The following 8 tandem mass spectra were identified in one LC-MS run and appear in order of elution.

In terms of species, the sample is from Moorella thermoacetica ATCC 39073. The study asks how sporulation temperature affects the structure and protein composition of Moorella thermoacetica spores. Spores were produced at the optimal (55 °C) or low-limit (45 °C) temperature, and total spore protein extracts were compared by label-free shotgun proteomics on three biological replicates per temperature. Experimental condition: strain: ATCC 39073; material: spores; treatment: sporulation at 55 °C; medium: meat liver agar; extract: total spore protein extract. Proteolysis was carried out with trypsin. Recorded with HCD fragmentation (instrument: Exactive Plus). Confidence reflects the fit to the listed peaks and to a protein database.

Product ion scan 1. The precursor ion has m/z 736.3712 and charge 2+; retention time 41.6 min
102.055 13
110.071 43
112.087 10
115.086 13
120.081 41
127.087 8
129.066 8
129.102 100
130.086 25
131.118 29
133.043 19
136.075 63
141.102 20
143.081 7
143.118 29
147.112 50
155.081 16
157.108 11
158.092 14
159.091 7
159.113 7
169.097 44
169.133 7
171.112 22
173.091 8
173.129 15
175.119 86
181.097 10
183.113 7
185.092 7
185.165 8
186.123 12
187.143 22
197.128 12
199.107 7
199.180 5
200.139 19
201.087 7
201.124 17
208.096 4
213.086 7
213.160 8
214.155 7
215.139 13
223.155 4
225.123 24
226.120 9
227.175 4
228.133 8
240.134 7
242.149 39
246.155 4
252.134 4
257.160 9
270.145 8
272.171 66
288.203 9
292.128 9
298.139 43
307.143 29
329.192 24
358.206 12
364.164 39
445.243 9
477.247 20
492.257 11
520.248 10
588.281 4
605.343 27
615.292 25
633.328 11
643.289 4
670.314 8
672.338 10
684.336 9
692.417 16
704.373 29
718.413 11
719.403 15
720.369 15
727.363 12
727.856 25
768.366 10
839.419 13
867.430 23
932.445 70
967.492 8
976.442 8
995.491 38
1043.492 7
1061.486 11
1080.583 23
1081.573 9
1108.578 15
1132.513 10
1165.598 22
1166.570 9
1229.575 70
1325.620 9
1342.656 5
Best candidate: RAYELAYQLGC(cam)K (confidence 99%)
Cleavages seen: 8 of 11
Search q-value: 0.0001
Fragment ions:
102.055	E immonium
112.087	R-NH3 immonium
129.102	y1-H2O
130.086	y1-NH3
133.043	C(cam) immonium
136.075	Y immonium
147.112	y1
307.143	y2
364.164	y3
477.247	y4
520.248	b4
588.281	y5-NH3
633.328	b5
704.373	b6
727.363	precursor-H2O 2+
727.856	precursor-NH3 2+
768.366	y6
839.419	y7
867.430	b7
967.492	a8
995.491	b8
1080.583	a9
1108.578	b9
1165.598	b10
1325.620	b11
Probable second peptide in the scan: IQPAEPDDLYPGR (2+, m/z 735.86): y1 175.119, b2 242.149, y3 329.192, y4 492.257, y5 605.343, y6 720.369, y8 932.445, y9 1061.486, y11 1229.575

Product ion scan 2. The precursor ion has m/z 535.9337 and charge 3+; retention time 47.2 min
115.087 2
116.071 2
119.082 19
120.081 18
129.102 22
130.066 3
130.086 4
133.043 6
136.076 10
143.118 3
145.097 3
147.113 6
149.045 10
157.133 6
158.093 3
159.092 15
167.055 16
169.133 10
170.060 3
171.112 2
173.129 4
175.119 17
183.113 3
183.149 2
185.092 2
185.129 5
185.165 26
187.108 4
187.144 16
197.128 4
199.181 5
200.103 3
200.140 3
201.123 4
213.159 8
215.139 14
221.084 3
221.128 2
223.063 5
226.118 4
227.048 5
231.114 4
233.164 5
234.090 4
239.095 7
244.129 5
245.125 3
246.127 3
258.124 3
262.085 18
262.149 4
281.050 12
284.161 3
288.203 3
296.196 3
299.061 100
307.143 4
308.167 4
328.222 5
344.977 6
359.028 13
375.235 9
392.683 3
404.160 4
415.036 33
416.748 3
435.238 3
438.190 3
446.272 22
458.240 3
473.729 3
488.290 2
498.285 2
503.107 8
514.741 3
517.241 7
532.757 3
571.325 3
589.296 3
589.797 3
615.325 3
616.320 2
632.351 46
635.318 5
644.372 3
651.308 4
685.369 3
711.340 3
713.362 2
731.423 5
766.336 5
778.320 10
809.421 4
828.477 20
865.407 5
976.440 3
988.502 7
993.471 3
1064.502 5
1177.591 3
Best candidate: TC(cam)IDKC(cam)PVWALSR (confidence 99%)
Cleavages seen: 10 of 12
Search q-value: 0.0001
Fragment ions:
133.043	C(cam) immonium
158.093	y1-NH3
159.092	W immonium
175.119	y1
234.090	a2
245.125	y2-NH3
262.085	b2
262.149	y2
308.167	y5-NH3 2+
375.235	y3
404.160	internal DKC(cam)
438.190	b7 2+
446.272	y4
458.240	internal WALS
517.241	internal C(cam)IDK
615.325	y5-NH3
616.320	y10 2+
632.351	y5
731.423	y6
778.320	b6
828.477	y7
988.502	y8

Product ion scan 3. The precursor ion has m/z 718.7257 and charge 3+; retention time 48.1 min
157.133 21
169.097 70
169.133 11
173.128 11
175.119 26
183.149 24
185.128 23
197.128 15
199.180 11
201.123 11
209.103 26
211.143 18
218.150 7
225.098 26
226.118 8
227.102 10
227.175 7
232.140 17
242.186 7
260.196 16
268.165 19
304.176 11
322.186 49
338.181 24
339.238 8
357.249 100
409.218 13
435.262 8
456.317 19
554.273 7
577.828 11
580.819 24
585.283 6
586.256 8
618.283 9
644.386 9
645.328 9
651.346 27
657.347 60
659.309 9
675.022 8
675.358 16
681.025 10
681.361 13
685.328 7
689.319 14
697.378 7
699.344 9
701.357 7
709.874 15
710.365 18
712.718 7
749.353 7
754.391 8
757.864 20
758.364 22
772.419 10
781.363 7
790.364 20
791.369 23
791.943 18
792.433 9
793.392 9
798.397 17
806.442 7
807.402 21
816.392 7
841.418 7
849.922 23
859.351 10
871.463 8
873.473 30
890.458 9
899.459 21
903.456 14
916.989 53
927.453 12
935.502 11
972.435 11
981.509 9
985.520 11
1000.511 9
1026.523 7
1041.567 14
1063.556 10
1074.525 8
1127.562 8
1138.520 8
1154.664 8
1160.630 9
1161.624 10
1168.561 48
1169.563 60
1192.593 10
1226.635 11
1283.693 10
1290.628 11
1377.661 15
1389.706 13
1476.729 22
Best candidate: IAHSYSLVELGDRQEVPLK (confidence 99%)
Cleavages seen: 13 of 18
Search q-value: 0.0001
Fragment ions:
157.133	a2
185.128	b2
242.186	y2-H2O
260.196	y2
304.176	b3-H2O
322.186	b3
339.238	y3-H2O
357.249	y3
409.218	b4
435.262	y7 2+
456.317	y4
554.273	b5-H2O
577.828	y10 2+
657.347	y17 3+
659.309	b6
681.025	y18 3+
681.361	y18 3+ 13C
712.718	precursor-H2O 3+
754.391	b7-H2O
791.943	y14 2+
841.418	b15-NH3 2+
849.922	b15 2+
871.463	b8
873.473	y15 2+
890.458	b16-H2O 2+
899.459	b16 2+
916.989	y16 2+
985.520	y17 2+
1000.511	b9
1041.567	y9
1283.693	y11

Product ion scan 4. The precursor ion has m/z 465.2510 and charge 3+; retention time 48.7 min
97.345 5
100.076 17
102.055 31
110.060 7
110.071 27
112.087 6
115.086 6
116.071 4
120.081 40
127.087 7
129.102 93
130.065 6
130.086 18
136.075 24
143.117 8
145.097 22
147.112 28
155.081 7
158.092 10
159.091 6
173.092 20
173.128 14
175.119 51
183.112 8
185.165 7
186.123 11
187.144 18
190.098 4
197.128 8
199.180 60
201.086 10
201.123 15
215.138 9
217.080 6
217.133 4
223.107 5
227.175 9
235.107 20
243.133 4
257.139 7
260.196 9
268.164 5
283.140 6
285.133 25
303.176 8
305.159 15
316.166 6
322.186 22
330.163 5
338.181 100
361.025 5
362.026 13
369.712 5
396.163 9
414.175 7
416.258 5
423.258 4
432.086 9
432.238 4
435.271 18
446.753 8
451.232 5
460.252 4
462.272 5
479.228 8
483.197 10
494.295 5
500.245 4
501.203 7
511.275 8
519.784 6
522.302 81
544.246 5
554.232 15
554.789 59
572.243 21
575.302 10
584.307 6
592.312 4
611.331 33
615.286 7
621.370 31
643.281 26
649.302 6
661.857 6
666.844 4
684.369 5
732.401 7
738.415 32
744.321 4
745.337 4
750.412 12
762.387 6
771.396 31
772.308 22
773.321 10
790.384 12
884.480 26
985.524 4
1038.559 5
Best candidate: ATISEIIGRDYR (confidence 99%)
Cleavages seen: 8 of 11
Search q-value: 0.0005
Fragment ions:
102.055	E immonium
112.087	R-NH3 immonium
136.075	Y immonium
145.097	a2
155.081	b2-H2O
158.092	y1-NH3
173.092	b2
175.119	y1
268.164	b3-H2O
305.159	y4 2+
330.163	internal ISE
338.181	y2
446.753	y7 2+
462.272	b9-H2O 2+
511.275	y8 2+
519.784	b10-H2O 2+
554.789	y9 2+
611.331	y10 2+
649.302	y5-NH3
661.857	y11 2+
762.387	y6-NH3
1038.559	b10-H2O
Probable second peptide in the scan: HFESAAEVSLFR (3+, m/z 464.90): b2 285.133, y2 322.186, b3 414.175, y3 435.271, y4 522.302, b5 572.243, y5 621.370, b6 643.281, y6 750.412

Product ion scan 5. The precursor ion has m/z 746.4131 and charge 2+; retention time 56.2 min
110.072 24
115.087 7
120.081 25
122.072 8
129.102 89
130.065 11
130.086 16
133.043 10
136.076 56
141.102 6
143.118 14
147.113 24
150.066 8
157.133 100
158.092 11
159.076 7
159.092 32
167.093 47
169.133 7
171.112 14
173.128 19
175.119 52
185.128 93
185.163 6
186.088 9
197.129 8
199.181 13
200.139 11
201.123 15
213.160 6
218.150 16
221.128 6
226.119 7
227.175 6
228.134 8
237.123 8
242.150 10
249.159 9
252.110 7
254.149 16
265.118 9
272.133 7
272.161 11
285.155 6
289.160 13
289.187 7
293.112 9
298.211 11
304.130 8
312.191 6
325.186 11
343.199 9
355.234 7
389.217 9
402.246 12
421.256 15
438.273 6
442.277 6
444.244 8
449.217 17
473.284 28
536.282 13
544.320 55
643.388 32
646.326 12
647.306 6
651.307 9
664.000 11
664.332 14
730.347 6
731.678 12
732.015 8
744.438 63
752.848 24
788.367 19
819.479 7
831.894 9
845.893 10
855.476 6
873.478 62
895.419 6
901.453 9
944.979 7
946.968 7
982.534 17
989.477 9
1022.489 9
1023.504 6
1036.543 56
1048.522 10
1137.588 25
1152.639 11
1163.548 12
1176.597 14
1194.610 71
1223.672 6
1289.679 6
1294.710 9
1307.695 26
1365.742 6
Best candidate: AILGTYETVAALNR (confidence 99%)
Cleavages seen: 12 of 13
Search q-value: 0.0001
Fragment ions:
136.076	Y immonium
143.118	internal LG-CO
157.133	a2
158.092	y1-NH3
159.076	internal GT
171.112	internal LG
175.119	y1
185.128	b2
199.181	internal IL-CO
200.139	internal LN-CO
227.175	internal IL
228.134	internal LN
237.123	internal TY-CO
242.150	internal VAA
254.149	internal LGT-H2O
265.118	internal TY
272.133	y2-NH3
272.161	internal LGT
289.160	y2
293.112	internal YE
298.211	b3
343.199	internal TVAA
355.234	b4
402.246	y3
438.273	b5-H2O
473.284	y4
544.320	y5
643.388	y6
744.438	y7
855.476	y8-H2O
873.478	y8
1036.543	y9
1137.588	y10
1176.597	y11-H2O
1194.610	y11
1289.679	y12-H2O
1307.695	y12
Probable second peptide in the scan: SLKDFLHDDFVR (2+, m/z 746.38): b2 201.123, y3 421.256, b4 444.244, y4 536.282, y5 651.307, y6 788.367, y7 901.453, y8 1048.522, y9 1163.548

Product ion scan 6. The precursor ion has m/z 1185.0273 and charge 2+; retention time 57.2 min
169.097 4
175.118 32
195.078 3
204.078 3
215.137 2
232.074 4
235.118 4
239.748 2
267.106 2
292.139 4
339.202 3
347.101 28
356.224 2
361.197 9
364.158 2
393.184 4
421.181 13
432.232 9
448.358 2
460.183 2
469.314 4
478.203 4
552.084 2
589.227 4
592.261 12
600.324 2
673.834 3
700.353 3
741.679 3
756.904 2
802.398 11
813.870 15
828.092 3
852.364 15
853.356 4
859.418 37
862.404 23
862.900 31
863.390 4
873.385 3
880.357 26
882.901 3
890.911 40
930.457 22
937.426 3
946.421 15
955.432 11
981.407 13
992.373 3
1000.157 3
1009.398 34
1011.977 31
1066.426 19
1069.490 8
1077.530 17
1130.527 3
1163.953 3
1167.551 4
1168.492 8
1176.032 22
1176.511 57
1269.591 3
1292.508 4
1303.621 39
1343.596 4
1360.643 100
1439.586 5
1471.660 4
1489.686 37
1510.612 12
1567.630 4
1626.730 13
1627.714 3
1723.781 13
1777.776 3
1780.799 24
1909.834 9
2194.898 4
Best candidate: C(cam)ADLEGPHEGPEFAGPIC(cam)AWR (confidence 98%)
Cleavages seen: 17 of 20
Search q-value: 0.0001
Species: Moorella thermoacetica
Fragment ions:
175.118	y1
204.078	a2
232.074	b2
235.118	internal PH
267.106	internal HE
292.139	internal GPH
339.202	internal AGPI
347.101	b3
361.197	y2
364.158	internal PHE
421.181	internal EGPH
432.232	y3
460.183	b4
589.227	b5
592.261	y4
802.398	y6
813.870	y14 2+
852.364	a8
859.418	y7
862.404	y15 2+
862.900	y15 2+ 13C
880.357	b8
890.911	y16 2+
930.457	y8
946.421	y17-H2O 2+
955.432	y17 2+
981.407	a9
1009.398	b9
1011.977	y18 2+
1066.426	b10
1069.490	y19 2+
1077.530	y9
1176.032	precursor-H2O 2+
1176.511	precursor-NH3 2+
1292.508	b12
1303.621	y11
1343.596	y12-NH3
1360.643	y12
1439.586	b13
1471.660	y13-H2O
1489.686	y13
1510.612	b14
1567.630	b15
1626.730	y14
1723.781	y15
1777.776	b17
1780.799	y16
1909.834	y17
2194.898	b20

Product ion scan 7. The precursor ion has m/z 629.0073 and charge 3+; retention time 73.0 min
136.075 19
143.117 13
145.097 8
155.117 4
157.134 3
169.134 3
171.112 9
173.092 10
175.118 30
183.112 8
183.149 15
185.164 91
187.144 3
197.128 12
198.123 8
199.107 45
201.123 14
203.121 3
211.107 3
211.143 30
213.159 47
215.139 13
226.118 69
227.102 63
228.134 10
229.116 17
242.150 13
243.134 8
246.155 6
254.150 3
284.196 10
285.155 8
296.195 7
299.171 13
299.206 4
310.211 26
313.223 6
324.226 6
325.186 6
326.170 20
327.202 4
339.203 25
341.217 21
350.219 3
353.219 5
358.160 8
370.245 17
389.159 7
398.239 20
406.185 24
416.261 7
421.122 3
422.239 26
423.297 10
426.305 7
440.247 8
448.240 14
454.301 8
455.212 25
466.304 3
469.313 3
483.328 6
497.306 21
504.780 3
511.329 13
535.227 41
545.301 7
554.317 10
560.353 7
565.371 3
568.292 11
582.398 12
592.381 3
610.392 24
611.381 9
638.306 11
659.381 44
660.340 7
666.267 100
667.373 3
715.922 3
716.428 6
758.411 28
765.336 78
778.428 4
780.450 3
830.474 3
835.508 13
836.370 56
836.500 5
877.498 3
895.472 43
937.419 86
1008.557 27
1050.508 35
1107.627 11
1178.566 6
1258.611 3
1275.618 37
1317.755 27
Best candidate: VIAGIGVPQITAVMEC(cam)AR (confidence 99%)
Cleavages seen: 16 of 17
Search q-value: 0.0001
Fragment ions:
143.117	internal GI-CO
145.097	internal TA-CO
169.134	internal VP-CO
171.112	internal GI
173.092	internal TA
175.118	y1
185.164	a2
187.144	internal IT-CO
197.128	internal VP
198.123	internal PQ-CO
213.159	b2
215.139	internal IT
226.118	internal PQ
228.134	internal GIG
242.150	internal QI
246.155	y2
254.150	internal GVP
284.196	b3
299.171	internal AGIG
313.223	a4
325.186	internal VPQ
327.202	internal GIGV
339.203	internal PQI
341.217	b4
389.159	y3-NH3
406.185	y3
421.122	internal MEC(cam)
426.305	a5
440.247	internal PQIT
454.301	b5
483.328	a6
511.329	b6
535.227	y4
582.398	a7
592.381	b7-H2O
610.392	b7
638.306	y11 2+
666.267	y5
765.336	y6
835.508	b9
836.370	y7
937.419	y8
1050.508	y9
1178.566	y10
1275.618	y11

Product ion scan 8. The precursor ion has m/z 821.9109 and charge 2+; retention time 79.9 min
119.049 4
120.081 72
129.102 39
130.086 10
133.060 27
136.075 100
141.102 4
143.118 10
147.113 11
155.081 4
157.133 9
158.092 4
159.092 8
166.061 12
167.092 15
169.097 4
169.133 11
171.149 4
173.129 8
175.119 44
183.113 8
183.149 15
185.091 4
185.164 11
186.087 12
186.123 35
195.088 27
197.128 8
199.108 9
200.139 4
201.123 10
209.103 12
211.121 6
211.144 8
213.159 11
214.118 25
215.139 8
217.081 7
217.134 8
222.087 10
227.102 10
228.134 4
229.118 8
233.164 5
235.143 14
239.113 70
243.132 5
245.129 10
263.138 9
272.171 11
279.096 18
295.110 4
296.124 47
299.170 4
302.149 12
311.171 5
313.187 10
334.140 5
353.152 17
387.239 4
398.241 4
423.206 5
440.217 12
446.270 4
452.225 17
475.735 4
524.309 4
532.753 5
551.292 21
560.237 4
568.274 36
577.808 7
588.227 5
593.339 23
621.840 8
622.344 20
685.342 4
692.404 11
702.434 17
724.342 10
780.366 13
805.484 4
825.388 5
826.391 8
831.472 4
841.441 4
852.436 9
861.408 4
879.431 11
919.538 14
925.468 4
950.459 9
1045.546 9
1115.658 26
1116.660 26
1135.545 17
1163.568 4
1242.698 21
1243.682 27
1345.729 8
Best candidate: FM(ox)GVSELVANALVYN (confidence 99%)
Cleavages seen: 7 of 14
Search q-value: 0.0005
Fragment ions:
120.081	F immonium
133.060	y1
136.075	Y immonium
279.096	y2-NH3
295.110	b2
296.124	y2
299.170	internal NAL
398.241	internal LVAN
780.366	b7
861.408	b8-H2O
879.431	b8
950.459	b9
1135.545	b11